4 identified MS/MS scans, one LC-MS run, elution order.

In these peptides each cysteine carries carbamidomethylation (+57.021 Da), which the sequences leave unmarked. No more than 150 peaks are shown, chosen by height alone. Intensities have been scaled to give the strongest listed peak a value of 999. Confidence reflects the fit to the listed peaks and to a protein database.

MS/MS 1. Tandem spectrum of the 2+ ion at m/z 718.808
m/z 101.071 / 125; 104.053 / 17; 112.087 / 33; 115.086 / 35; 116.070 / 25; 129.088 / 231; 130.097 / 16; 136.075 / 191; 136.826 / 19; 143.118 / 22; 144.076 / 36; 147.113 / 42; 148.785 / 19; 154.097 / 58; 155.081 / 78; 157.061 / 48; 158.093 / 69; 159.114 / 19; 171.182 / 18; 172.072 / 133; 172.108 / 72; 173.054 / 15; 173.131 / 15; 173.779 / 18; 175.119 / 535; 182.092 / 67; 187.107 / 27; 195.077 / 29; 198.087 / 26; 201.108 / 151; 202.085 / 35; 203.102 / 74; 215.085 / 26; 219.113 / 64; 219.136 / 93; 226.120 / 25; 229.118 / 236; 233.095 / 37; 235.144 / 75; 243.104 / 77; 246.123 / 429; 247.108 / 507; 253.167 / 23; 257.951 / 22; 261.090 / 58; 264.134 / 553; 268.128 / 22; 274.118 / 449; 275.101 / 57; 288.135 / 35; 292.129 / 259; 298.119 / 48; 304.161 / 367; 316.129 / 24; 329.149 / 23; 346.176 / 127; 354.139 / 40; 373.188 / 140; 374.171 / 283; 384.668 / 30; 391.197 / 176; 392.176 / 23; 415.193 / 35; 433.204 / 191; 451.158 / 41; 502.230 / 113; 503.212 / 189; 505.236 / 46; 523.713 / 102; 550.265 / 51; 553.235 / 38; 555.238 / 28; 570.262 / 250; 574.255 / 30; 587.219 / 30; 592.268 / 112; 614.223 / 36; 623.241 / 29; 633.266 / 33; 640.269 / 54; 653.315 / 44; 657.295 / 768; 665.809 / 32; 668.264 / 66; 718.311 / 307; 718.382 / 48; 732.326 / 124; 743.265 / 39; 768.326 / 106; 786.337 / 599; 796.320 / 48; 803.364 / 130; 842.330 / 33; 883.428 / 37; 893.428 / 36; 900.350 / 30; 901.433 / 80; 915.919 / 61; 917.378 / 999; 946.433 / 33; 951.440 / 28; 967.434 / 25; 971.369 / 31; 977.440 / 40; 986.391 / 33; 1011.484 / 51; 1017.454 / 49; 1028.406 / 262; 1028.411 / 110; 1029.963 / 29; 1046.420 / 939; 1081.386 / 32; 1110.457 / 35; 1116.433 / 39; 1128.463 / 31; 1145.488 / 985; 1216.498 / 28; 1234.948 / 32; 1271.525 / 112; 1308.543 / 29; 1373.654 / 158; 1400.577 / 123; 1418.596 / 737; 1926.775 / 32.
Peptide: QYVEMESHEER (0.99)
Modified residues: none | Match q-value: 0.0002
Marked peaks: y7 at 917.378, y9 at 1145.488, y8 at 1046.420, y5 at 657.295, y6 at 786.337, a2 at 264.134, y1 at 175.119, b2-H2O at 274.118, y2 at 304.161, b3-NH3 at 374.171, b2 at 292.129, y4 at 570.262, internal-VE at 229.118, y3 at 433.204, imm. Y at 136.075, b4-NH3 at 503.212, b3 at 391.197, b3-H2O at 373.188, a1 at 101.071, b4-H2O at 502.230, y8-H2O at 1028.411, y6-H2O at 768.326, y8(2+) at 523.713, y1-NH3 at 158.093, internal-EM at 261.090, b2-NH3 at 275.101, y5-NH3 at 640.269, internal-ESH at 354.139, b9-NH3 at 1116.433, y4-NH3 at 553.235, internal-EM-CO at 233.095, y3-H2O at 415.193, imm. R-NH3 at 112.087, b5-H2O at 633.266, y9-NH3 at 1128.463, y6-H2O(2+) at 384.668, y7-NH3 at 900.350, y10 at 1308.543, b10-NH3(2+) at 623.241, y5(2+) at 329.149, imm. M at 104.053

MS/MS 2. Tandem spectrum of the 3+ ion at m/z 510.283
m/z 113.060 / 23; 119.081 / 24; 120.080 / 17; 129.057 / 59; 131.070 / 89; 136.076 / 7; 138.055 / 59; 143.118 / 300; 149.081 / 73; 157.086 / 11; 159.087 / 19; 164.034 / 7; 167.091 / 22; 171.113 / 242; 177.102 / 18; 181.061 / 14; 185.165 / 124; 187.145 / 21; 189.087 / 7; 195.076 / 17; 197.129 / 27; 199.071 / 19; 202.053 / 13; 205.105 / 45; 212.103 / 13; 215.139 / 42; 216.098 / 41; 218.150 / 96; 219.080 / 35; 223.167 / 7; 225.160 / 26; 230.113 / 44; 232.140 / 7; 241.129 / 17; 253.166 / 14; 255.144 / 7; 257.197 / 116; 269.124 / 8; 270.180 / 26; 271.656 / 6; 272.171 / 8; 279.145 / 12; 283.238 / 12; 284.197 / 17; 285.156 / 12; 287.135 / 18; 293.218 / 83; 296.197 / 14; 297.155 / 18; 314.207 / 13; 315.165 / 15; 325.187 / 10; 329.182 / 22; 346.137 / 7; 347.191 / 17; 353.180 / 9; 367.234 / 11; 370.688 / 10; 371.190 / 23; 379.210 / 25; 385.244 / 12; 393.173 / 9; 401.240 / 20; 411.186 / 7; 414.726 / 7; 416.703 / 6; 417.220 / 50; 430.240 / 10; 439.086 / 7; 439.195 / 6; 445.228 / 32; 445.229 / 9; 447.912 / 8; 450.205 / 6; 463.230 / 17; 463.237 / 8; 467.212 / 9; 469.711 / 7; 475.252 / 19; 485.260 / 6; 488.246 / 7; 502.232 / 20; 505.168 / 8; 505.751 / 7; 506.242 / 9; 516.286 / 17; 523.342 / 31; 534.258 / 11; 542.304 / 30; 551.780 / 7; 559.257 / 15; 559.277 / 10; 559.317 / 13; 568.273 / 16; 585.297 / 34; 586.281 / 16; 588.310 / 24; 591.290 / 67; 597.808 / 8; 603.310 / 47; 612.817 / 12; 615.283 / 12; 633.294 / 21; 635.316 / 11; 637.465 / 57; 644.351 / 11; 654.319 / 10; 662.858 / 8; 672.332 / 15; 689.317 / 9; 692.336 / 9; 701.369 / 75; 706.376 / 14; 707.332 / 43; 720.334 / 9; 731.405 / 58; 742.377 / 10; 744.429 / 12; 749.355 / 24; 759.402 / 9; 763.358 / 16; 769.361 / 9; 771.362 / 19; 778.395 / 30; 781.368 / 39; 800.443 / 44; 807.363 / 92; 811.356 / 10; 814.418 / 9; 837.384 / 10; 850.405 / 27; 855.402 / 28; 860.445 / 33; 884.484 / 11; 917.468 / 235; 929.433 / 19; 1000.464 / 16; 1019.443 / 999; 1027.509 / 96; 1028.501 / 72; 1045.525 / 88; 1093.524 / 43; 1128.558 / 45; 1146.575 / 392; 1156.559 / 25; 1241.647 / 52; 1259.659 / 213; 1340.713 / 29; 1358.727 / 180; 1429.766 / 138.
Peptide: VAVLTQGEKQQEAK (0.99)
Modified residues: none | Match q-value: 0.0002
Marked peaks: y10 at 1146.575, a2 at 143.118, b2 at 171.113, y8 at 917.468, y11 at 1259.659, y12 at 1358.727, y13 at 1429.766, y2 at 218.150, y9-H2O at 1027.509, y9 at 1045.525, y6 at 731.405, y11-H2O at 1241.647, y5 at 603.310, y10-H2O at 1128.558, internal-TQ at 230.113, internal-LT at 215.139, y5-H2O at 585.297, y7 at 860.445, y12-H2O at 1340.713, internal-LT-H2O at 197.129, b3 at 270.180, y3-H2O at 329.182, internal-LT-CO at 187.145, y4 at 475.252, internal-GEK-H2O at 297.155, internal-TQG at 287.135, y3 at 347.191, internal-AVL at 284.197, y5-NH3 at 586.281, internal-GEK at 315.165, y13-H2O(2+) at 706.376, internal-VLT-H2O at 296.197, internal-VLT at 314.207, internal-TQ-H2O at 212.103, internal-AVLT at 385.244, internal-TQG-H2O at 269.124

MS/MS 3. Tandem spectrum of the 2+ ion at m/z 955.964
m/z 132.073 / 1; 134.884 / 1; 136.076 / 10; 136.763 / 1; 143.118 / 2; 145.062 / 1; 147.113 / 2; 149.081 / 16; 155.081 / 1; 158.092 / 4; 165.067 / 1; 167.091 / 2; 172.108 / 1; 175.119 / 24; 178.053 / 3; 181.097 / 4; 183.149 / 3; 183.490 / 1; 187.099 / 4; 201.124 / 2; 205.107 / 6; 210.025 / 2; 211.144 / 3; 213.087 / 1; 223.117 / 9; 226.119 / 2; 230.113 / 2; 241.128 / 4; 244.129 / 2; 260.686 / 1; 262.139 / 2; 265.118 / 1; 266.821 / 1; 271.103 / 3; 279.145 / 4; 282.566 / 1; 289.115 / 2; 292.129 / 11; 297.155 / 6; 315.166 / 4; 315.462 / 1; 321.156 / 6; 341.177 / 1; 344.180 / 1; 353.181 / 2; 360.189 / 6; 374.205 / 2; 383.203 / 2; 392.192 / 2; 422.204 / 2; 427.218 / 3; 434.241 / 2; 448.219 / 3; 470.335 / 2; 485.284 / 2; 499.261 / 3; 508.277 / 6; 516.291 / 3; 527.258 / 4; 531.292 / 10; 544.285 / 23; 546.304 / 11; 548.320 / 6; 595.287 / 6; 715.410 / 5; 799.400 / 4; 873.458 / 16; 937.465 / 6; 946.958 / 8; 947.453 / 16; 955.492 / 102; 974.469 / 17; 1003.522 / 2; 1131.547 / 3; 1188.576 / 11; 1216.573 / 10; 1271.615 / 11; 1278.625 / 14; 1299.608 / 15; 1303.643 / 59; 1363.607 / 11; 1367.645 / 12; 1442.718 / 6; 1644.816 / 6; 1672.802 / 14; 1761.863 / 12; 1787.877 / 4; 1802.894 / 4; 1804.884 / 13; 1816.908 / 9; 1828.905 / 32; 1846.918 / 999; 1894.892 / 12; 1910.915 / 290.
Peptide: SGSGVRPGFEGGQM[Oxidation]PLYR (0.90)
Modified residues: oxidation on M14 | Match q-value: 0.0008
Marked peaks: precursor at 1910.915, y12-CH4SO at 1303.643, y1 at 175.119, b6 at 544.285, b10 at 974.469, y8-CH4SO at 873.458, precursor-NH3(2+) at 947.453, b14-CH4SO at 1299.608, b17-CH4SO at 1672.802, y12 at 1367.645, a13 at 1188.576, b14 at 1363.607, y4-NH3 at 531.292, b13 at 1216.573, imm. Y at 136.076, precursor-H2O(2+) at 946.958, y4 at 548.320, y2-NH3 at 321.156, y8 at 937.465, b6-NH3 at 527.258, y1-NH3 at 158.092, b4-H2O at 271.103, a6 at 516.291, b4 at 289.115, y3-NH3 at 434.241, b2 at 145.062

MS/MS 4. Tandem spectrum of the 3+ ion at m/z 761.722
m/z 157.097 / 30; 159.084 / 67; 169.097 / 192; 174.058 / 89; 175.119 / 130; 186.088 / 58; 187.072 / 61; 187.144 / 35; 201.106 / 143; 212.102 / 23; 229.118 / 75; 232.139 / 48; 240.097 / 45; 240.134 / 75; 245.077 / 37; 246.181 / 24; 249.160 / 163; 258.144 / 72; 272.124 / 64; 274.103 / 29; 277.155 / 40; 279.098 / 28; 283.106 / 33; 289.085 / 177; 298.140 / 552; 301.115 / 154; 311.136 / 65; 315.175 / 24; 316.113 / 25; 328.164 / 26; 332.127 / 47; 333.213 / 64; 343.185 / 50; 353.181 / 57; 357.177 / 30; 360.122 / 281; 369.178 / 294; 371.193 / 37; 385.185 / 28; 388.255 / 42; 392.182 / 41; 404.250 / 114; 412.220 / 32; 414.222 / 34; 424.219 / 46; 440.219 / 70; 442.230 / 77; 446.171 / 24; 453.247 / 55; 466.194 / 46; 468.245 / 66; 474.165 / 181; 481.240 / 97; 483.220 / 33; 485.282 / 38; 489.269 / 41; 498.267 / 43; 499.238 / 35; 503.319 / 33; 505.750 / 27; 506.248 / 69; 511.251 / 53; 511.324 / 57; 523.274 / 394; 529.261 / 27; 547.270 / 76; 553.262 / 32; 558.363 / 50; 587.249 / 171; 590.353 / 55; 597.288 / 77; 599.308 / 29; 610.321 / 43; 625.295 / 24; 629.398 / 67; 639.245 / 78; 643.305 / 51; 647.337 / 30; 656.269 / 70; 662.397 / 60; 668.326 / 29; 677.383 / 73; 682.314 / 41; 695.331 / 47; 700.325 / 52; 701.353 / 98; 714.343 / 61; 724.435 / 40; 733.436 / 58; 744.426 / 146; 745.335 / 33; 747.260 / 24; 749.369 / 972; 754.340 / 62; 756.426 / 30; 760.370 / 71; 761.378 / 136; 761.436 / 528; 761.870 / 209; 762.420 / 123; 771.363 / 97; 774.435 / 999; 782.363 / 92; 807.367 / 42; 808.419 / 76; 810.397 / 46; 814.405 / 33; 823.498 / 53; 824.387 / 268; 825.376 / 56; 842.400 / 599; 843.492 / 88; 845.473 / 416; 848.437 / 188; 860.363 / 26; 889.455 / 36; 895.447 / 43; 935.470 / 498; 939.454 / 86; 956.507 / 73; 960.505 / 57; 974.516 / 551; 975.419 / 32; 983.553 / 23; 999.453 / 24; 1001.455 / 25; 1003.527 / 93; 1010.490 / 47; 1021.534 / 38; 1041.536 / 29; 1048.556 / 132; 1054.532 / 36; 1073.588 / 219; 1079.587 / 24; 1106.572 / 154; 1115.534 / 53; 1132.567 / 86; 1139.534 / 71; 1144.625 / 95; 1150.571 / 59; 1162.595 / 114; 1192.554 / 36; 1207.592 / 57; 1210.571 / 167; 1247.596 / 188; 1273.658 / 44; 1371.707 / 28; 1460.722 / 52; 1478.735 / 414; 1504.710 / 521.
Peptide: QAQGISDAAPAEAVEAPSSVASVK (0.99)
Modified residues: none | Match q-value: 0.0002 | Protein match: Ribosomal protein L19 (LOC112274873, A9SUU6) | Position in protein: 181-204
Marked peaks: y8 at 774.435, b9 at 842.400, internal-PAE at 298.140, y10 at 974.516, y9 at 845.473, internal-APAE at 369.178, b9-H2O at 824.387, y11 at 1073.588, b13 at 1210.571, y4 at 404.250, b5-NH3 at 481.240, b8 at 771.363, y12 at 1144.625, b10 at 939.454, internal-PAEAVE at 597.288, internal-PSSVA at 442.230, internal-AAP at 240.134, y10-H2O at 956.507, y7 at 677.383, internal-GIS at 258.144, b12 at 1139.534, internal-PAEAV at 468.245, b3-NH3 at 311.136, y3 at 333.213, internal-AEA at 272.124, b8-NH3 at 754.340, b9-NH3 at 825.376, y6 at 590.353, b7 at 700.325, b11 at 1010.490, y13 at 1273.658, b5 at 498.267, b7-H2O at 682.314, internal-AEAV at 371.193, b13-H2O at 1192.554, y5 at 503.319, a9 at 814.405, y8-H2O at 756.426, internal-SDA at 274.103, b4 at 385.185, internal-PSSVAS at 529.261, b3 at 328.164, y2 at 246.181

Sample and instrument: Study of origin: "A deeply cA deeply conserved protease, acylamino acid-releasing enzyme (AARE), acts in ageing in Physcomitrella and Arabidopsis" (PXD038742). The study examines the role of acylamino acid-releasing enzymes (AARE), proteases acting on oxidized proteins, in plant ageing in the moss Physcomitrella and in Arabidopsis. Proteomics here covers immunoprecipitations of Citrine-tagged PpAARE isoforms from Physcomitrella protonema to identify the tagged protein and its interaction partners, including other AARE isoforms. The sample: organism: Physcomitrella patens. Proteins were cut into peptides with trypsin. Instrument for these spectra: Q Exactive.